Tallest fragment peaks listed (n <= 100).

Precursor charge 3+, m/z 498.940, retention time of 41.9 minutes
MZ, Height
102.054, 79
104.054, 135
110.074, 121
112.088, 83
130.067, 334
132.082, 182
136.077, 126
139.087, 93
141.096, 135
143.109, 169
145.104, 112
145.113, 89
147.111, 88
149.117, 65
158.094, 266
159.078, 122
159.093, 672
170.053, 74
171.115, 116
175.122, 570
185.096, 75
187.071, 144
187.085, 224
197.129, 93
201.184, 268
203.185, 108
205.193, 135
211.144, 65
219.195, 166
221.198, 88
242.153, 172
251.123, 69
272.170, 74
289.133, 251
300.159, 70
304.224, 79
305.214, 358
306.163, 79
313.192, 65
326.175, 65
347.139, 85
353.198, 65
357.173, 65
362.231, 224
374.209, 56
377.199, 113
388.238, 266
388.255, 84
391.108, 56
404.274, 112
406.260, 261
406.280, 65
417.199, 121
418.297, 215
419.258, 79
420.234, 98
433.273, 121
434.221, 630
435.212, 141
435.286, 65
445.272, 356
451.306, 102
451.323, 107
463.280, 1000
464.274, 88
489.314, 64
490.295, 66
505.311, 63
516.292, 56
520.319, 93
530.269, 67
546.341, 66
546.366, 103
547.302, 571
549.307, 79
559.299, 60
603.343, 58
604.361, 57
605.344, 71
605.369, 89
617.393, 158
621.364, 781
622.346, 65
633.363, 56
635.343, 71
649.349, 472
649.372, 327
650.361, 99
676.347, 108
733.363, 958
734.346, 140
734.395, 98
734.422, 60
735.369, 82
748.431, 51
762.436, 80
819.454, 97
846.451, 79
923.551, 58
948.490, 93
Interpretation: (+304.21)-TGWIGELGAMR 99%
Modifications: an iTRAQ 8-plex tag on the N-terminus; Elemental formula: C59[13C]7H107N18[15N]O18S; Theoretical neutral mass: 1493.7967 Da; Cleavages seen: 10 of 10; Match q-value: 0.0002; Source protein: Amine oxidase domain-containing protein (IL4I1, A0ABI7Z4X8); Organism: Felis catus; Order not fixed by the main ion series: none
Marked peaks:
| m/z | ion |
|---|---|
| 102.05 | E immonium |
| 104.05 | M immonium |
| 112.09 | R-NH3 immonium |
| 158.09 | y(1)-NH3 |
| 159.08 | GE-CO internal |
| 159.09 | W immonium |
| 171.12 | IG internal |
| 175.12 | y(1) |
| 187.07 | GE internal |
| 289.13 | y(2)-NH3 |
| 305.21 | intact tag |
| 306.16 | y(2) |
| 377.20 | y(3) |
| 406.26 | b(1) |
| 417.20 | y(4)-NH3 |
| 434.22 | y(4) |
| 435.29 | a(2) |
| 445.27 | b(2)-H2O |
| 463.28 | b(2) |
| 530.27 | y(5)-NH3 |
| 547.30 | y(5) |
| 621.36 | a(3) |
| 649.37 | b(3) |
| 676.35 | y(6) |
| 733.36 | y(7) |
| 762.44 | b(4) |
| 819.45 | b(5) |
| 846.45 | y(8) |

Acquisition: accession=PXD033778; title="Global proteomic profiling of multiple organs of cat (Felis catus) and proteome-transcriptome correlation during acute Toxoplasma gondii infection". The sample under study is from Felis catus. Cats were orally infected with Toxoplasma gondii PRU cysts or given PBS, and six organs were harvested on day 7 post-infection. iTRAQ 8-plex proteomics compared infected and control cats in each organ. Sample details: time: 7 days post-infection. The peptides result from digestion with trypsin. Recorded on TripleTOF 5600.